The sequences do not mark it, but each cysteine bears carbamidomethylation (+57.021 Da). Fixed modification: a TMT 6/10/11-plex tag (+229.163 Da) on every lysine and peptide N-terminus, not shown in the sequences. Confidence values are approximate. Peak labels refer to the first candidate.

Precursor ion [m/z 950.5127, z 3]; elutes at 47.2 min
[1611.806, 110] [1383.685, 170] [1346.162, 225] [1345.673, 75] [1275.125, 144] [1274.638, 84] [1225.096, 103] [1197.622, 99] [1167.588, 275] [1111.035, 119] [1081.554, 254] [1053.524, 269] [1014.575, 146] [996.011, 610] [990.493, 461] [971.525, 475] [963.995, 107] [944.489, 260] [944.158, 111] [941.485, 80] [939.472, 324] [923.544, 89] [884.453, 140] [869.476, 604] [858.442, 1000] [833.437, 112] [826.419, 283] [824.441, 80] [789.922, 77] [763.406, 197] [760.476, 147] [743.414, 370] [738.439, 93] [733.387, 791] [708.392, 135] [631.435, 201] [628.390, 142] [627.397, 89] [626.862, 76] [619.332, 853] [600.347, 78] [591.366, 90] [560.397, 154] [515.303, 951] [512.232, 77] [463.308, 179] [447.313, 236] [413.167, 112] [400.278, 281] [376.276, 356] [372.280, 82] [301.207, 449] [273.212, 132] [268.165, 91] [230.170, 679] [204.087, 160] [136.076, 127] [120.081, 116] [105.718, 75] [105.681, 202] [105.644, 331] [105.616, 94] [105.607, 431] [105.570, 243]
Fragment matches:
intact tag 230.170
y1 376.276
y2 447.313
y4 631.435
y3 560.397
y5 760.476
b10++ 708.392
immonium Y 136.076
immonium F 120.081
b12++ 833.437
b14++ 963.995
y6 923.544
b12-H2O++ 824.441
b11++ 789.922
b9++ 626.862
Peptide call: LRPTEVPETYYSFNYEALAK
How sure: 0.99
Elemental formula: C127[13C]8H203N27[15N]2O38 | Intensity explained: 17% | Cleavages seen: 10 of 19 | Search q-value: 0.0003

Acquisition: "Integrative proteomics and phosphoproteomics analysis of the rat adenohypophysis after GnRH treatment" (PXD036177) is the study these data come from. Organism: Rattus norvegicus. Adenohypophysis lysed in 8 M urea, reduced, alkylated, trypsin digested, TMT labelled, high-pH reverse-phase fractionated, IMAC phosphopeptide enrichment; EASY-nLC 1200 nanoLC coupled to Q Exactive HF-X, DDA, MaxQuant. Recorded for this sample: material: adenohypophysis; multiplexed conditions: negative control and GnRH (gonadorelin) treated. enzyme=trypsin. Peptide fragmentation: HCD.